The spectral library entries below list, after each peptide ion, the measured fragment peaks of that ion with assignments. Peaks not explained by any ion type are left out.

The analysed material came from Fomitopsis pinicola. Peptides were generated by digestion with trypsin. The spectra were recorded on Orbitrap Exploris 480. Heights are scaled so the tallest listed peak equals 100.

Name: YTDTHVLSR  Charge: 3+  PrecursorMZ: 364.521
-----
{136.075, 100} immonium Y
{158.092, 3} y1-NH3
{175.119, 17} y1
{237.126, 3} a2
{262.150, 6} y2
{306.185, 21} y5(2+)
{347.703, 3} y6-H2O(2+)
{356.709, 13} y6(2+)
{375.234, 19} y3
{414.220, 5} y7(2+)
{464.743, 8} y8(2+)
{474.303, 27} y4
{611.356, 15} y5
{712.413, 4} y6
-----
Match confidence: 0.99